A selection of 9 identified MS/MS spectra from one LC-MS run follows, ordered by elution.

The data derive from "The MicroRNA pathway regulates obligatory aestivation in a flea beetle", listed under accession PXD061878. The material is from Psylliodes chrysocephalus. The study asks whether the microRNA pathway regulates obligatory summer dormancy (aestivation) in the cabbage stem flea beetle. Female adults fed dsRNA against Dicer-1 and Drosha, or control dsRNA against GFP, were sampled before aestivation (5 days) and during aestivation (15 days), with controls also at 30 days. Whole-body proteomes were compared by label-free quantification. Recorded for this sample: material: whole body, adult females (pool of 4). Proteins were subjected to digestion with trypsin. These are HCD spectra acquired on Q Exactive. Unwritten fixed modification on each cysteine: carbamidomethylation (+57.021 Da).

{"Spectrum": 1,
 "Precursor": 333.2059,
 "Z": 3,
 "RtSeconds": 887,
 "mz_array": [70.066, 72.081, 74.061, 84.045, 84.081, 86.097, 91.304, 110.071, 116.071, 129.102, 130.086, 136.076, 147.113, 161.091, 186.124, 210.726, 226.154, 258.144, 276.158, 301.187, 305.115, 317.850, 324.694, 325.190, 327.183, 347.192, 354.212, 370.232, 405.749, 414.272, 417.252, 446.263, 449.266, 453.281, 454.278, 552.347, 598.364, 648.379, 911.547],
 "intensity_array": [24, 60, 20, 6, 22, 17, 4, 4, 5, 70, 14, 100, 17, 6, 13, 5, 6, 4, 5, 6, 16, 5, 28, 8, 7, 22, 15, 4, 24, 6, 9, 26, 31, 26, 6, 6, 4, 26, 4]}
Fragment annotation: 70.066 Imm-P; 72.081 Imm-V; 74.061 y1++; 84.045 Imm-E-H2O; 84.081 Imm-K-NH3; 129.102 y1-H2O; 130.086 y1-NH3; 147.113 y1; 226.154 b2; 258.144 y2-H2O; 276.158 y2; 347.192 y3; 354.212 b3; 417.252 b8-H2O++; 446.263 y4; 453.281 b4; 552.347 b5
Assignment: KPQVVVAEK
Est. probability: 99%
Competing matches: n/a
Precursor error: -0.9 ppm; From protein: Uncharacterized protein (PSYICH_LOCUS10826, A0A9P0CZT8); Measured neutral mass: 996.596 Da

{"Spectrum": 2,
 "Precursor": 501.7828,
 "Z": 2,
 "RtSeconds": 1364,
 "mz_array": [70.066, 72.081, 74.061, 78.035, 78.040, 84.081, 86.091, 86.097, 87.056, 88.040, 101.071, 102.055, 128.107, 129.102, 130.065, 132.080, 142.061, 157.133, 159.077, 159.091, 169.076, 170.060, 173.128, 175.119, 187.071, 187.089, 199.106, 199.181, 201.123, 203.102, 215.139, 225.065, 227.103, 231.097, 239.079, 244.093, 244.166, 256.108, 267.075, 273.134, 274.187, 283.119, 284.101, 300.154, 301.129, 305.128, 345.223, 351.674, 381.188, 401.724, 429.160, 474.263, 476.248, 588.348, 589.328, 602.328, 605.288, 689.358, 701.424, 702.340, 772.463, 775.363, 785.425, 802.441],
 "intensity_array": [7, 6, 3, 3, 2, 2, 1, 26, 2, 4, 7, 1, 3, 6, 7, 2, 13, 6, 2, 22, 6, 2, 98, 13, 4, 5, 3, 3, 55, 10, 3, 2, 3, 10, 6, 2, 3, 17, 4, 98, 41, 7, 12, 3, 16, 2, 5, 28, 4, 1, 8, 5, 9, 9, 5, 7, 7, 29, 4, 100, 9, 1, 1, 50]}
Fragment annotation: 72.081 Imm-V; 74.061 a1; 86.097 Imm-L/I; 101.071 Imm-Q; 102.055 Imm-E; 173.128 a2; 175.119 y1; 201.123 b2; 300.154 EGI internal; 345.223 y3; 401.724 y7++; 474.263 y4; 602.328 y5; 689.358 y6; 802.441 y7
Assignment: TVLSQEGIR
Est. probability: 99%
Competing matches: n/a
Precursor error: +0.5 ppm; From protein: glutathione transferase (PSYICH_LOCUS2825, A0A9P0CIJ5); Measured neutral mass: 1001.551 Da

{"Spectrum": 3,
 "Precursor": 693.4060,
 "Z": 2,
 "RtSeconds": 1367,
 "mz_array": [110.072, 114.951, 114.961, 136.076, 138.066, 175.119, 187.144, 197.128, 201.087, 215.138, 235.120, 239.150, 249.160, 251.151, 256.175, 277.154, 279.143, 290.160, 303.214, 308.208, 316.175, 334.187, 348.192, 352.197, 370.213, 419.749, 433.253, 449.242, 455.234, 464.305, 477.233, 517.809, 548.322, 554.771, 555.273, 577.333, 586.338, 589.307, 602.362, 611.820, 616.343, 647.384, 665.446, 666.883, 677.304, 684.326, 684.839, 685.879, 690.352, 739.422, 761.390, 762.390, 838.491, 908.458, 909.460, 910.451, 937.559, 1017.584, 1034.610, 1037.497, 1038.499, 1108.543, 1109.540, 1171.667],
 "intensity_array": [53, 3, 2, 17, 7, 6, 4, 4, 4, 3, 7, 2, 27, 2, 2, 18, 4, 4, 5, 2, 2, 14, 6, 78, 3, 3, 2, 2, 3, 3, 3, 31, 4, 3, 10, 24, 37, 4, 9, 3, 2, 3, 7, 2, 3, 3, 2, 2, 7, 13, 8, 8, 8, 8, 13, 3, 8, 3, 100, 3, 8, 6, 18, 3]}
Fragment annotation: 110.072 Imm-H; 175.119 y1; 187.144 a2; 197.128 b2-H2O; 215.138 b2; 235.120 HP internal; 251.151 LH internal; 334.187 b3-H2O; 352.197 b3; 370.213 y7++; 419.749 y8++; 433.253 HPVV internal; 517.809 y10++; 548.322 b5; 577.333 y11-H2O++; 586.338 y11++; 602.362 y6; 647.384 b6; 739.422 y7; 838.491 y8; 937.559 y9; 1017.584 y10-NH3; 1034.610 y10; 1171.667 y11
Assignment: TLHPVVHGGILSR
Est. probability: 99%
Competing matches: n/a
Precursor error: +2.5 ppm; From protein: Bifunctional purine biosynthesis protein ATIC (PSYICH_LOCUS1701, A0A9P0CFK2); Measured neutral mass: 1384.797 Da
Apparently also in the isolation window: YLAEFATGNDRK (2+, m/z 692.84): 277.154 b2; 303.214 y2; 348.192 b3; 477.233 b4; 589.307 y5; 690.352 y6; 761.390 y7; 908.458 y8; 1037.497 y9; 1108.543 y10

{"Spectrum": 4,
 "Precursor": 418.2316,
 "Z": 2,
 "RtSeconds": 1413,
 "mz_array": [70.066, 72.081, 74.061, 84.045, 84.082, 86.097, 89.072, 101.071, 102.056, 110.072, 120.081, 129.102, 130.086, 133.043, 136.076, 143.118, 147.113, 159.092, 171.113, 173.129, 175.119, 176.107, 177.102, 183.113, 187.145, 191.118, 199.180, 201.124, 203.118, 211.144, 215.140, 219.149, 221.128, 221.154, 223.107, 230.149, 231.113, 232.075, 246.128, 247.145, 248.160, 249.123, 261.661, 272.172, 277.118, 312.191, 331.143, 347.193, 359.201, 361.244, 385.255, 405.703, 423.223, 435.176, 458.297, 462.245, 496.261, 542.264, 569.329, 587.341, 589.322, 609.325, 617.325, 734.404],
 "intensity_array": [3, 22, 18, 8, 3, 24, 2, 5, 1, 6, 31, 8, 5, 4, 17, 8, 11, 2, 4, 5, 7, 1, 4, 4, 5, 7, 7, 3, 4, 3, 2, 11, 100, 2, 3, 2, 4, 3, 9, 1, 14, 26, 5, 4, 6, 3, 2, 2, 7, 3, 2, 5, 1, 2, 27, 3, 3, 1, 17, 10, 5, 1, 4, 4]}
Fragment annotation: 70.066 Imm-P; 74.061 a1; 84.045 Imm-E-H2O; 84.082 Imm-K-NH3; 86.097 Imm-L/I; 102.056 Imm-E; 120.081 Imm-F; 129.102 y1-H2O; 130.086 y1-NH3; 147.113 y1; 187.145 LT-CO internal; 211.144 PL internal; 215.140 LT internal; 221.128 a2; 230.149 y2-H2O; 231.113 b2-H2O; 248.160 y2; 249.123 b2; 277.118 FE internal; 312.191 PLT internal; 361.244 y3; 458.297 y4; 569.329 y5-H2O; 587.341 y5; 734.404 y6
Assignment: TFEPLTK
Est. probability: 99%
Competing matches: n/a
Precursor error: -0.1 ppm; From protein: Heat shock protein 83 (PSYICH_LOCUS3744, A0A9P0CMD7); Measured neutral mass: 834.449 Da

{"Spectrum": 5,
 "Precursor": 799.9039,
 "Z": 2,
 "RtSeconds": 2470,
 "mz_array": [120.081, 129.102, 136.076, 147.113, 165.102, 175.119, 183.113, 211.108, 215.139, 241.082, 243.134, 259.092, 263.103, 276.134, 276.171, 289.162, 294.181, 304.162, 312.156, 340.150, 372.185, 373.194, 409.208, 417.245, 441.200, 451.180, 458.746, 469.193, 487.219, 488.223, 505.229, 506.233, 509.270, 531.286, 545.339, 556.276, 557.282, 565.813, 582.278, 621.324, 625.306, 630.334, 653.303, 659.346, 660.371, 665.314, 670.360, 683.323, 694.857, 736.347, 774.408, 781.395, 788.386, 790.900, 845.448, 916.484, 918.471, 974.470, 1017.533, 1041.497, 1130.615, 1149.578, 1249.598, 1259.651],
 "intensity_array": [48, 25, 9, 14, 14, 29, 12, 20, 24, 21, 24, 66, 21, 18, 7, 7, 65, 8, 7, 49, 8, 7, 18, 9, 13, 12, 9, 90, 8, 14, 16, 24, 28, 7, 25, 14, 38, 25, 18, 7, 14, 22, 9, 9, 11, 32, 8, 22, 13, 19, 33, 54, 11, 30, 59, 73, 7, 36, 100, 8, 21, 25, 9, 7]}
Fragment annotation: 175.119 y1; 183.113 a2; 211.108 b2; 215.139 LT internal; 241.082 EE-H2O internal; 243.134 EL internal; 259.092 EE internal; 304.162 y2; 312.156 a3; 340.150 b3; 417.245 y3; 441.200 a4; 451.180 b4-H2O; 458.746 y8++; 469.193 b4; 509.270 y9++; 545.339 y4; 565.813 y10++; 582.278 b5; 621.324 y11-H2O++; 630.334 y11++; 660.371 y5; 665.314 b6-H2O; 683.323 b6; 694.857 y12++; 736.347 b7-H2O; 774.408 y6; 790.900 parent-H2O++; 845.448 y7; 916.484 y8; 1017.533 y9; 1130.615 y10; 1259.651 y11
Assignment: [Gln->pyro-Glu]-QVEELTAANDKLER
Est. probability: 99%
Competing matches: n/a
Precursor error: -0.9 ppm; From protein: Myosin heavy chain, non-muscle (PSYICH_LOCUS2261, A0A9P0CKH4); Measured neutral mass: 1597.793 Da

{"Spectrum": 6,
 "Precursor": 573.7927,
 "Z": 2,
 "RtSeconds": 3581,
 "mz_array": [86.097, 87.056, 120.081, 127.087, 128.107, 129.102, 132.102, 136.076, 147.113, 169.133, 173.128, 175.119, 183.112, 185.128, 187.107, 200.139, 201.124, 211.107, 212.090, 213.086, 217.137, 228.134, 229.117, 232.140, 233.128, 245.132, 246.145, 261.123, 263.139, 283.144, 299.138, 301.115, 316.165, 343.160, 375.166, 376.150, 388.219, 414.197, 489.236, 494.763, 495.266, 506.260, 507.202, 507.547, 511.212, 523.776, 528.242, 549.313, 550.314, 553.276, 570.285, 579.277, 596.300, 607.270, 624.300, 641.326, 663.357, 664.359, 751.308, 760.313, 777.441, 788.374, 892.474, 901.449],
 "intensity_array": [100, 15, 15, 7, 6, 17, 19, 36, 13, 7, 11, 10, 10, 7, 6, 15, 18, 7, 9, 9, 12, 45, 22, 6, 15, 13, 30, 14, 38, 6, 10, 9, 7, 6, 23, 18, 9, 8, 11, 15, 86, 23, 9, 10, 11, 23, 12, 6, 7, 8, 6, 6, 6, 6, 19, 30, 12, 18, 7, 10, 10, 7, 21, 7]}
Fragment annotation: 86.097 Imm-L/I; 87.056 Imm-N; 132.102 y1; 136.076 Imm-Y; 200.139 a2; 211.107 b2-NH3; 228.134 b2; 229.117 y2-NH3; 246.145 y2; 301.115 DNA internal; 343.160 NID internal; 375.166 PYN internal; 414.197 IDNA internal; 489.236 y4-NH3; 506.260 y4; 570.285 b5; 624.300 b6-NH3; 641.326 b6; 901.449 b8
Assignment: LNIDNAPYNL
Est. probability: 99%
Competing matches: n/a
Precursor error: -0.7 ppm; From protein: Phenoloxidase-activating factor 2 (PSYICH_LOCUS8961, A0A9P0GCY6); Measured neutral mass: 1145.571 Da

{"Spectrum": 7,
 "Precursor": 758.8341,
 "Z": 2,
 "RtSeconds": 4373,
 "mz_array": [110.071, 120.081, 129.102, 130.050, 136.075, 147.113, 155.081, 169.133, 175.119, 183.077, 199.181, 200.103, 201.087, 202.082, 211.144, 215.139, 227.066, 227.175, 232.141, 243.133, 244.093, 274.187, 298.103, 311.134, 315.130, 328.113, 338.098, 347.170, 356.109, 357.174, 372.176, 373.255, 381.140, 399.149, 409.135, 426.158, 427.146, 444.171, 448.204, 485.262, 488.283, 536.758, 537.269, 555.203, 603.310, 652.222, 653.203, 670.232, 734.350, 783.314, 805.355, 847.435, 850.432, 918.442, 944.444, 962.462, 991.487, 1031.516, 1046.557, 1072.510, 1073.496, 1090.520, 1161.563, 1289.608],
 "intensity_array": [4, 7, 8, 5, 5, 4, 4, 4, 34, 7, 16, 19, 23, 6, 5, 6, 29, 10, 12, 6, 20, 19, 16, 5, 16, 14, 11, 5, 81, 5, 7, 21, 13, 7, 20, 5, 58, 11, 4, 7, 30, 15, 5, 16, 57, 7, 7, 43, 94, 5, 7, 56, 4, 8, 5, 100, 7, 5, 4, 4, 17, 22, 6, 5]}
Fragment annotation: 175.119 y1; 183.077 EA-H2O internal; 200.103 AQ internal; 201.087 EA internal; 227.066 b2; 244.093 QD internal; 274.187 y2; 315.130 AQD internal; 328.113 a3; 338.098 b3-H2O; 356.109 b3; 373.255 y3; 399.149 a4; 409.135 b4-H2O; 427.146 b4; 444.171 DEAQ internal; 488.283 y4; 536.758 y9-H2O++; 555.203 b5; 603.310 y5; 652.222 b6-H2O; 653.203 b6-NH3; 670.232 b6; 734.350 y6; 783.314 b7; 847.435 y7; 944.444 y8-H2O; 962.462 y8; 1072.510 y9-H2O; 1073.496 y9-NH3; 1090.520 y9; 1161.563 y10
Assignment: [Gln->pyro-Glu]-QDEAQDLMDDVVR
Est. probability: 99%
Competing matches: n/a
Precursor error: +1.7 ppm; From protein: Uncharacterized protein (PSYICH_LOCUS1702, A0A9P0CBI3); Measured neutral mass: 1515.654 Da

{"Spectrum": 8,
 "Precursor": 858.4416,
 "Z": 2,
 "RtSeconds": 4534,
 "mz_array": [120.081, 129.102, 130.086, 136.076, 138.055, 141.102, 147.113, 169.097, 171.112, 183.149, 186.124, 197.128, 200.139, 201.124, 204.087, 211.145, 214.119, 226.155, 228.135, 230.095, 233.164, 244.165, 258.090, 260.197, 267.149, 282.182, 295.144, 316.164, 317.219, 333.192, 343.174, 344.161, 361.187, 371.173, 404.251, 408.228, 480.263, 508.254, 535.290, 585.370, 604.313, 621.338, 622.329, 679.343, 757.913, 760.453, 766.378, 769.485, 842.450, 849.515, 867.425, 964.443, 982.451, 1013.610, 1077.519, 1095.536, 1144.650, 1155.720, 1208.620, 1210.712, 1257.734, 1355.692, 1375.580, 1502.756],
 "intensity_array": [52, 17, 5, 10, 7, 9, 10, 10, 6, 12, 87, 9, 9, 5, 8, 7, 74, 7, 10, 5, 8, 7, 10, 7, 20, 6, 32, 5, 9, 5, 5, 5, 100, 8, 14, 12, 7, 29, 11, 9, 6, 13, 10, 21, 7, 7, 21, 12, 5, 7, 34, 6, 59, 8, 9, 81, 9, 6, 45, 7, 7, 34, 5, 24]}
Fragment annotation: 120.081 Imm-F; 129.102 y1-H2O; 130.086 y1-NH3; 147.113 y1; 171.112 GL internal; 186.124 a2; 214.119 b2; 260.197 y2; 267.149 FF-CO internal; 295.144 FF internal; 317.219 y3; 333.192 a3; 343.174 b3-H2O; 344.161 b3-NH3; 361.187 b3; 404.251 y4; 408.228 FFI internal; 480.263 a4; 508.254 b4; 535.290 y5; 604.313 b5-NH3; 621.338 b5; 622.329 y6; 679.343 y7; 766.378 y8; 867.425 y9; 964.443 y10-H2O; 982.451 y10; 1077.519 b10-NH3; 1095.536 y11; 1208.620 y12; 1355.692 y13; 1502.756 y14
Assignment: NVFFILDTSGSMSGLK
Est. probability: 99%
Competing matches: n/a
Precursor error: +5.0 ppm; From protein: Inter-alpha-trypsin inhibitor heavy chain H4-like (PSYICH_LOCUS13579, A0A9P0D302); Measured neutral mass: 1714.869 Da

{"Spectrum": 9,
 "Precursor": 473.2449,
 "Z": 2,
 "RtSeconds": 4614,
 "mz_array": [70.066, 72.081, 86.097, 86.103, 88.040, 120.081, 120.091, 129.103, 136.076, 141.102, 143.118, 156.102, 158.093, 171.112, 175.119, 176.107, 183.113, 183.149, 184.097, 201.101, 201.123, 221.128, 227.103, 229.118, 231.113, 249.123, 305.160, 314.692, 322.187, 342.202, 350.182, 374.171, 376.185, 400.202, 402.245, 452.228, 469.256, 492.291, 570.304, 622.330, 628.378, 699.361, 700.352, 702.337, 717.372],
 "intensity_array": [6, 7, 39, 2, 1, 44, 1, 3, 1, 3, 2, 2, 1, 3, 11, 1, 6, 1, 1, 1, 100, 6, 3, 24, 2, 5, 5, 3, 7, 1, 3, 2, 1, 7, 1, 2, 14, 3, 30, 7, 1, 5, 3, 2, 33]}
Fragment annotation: 86.097 Imm-L/I; 88.040 a1; 120.081 Imm-F; 158.093 y1-NH3; 175.119 y1; 201.123 a2; 221.128 FT-CO internal; 229.118 b2; 231.113 FT-H2O internal; 249.123 FT internal; 305.160 y2-NH3; 322.187 y2; 350.182 y5-H2O++; 376.185 b3; 452.228 y3-NH3; 469.256 y3; 570.304 y4; 699.361 y5-H2O; 700.352 y5-NH3; 717.372 y5
Assignment: DLFTFFR
Est. probability: 99%
Competing matches: n/a
Precursor error: -0.4 ppm; From protein: Dol-P-Glc:Glc(2)Man(9)GlcNAc(2)-PP-Dol alpha-1,2-glucosyltransferase (PSYICH_LOCUS4252, A0A9P0G7Z6); Measured neutral mass: 944.475 Da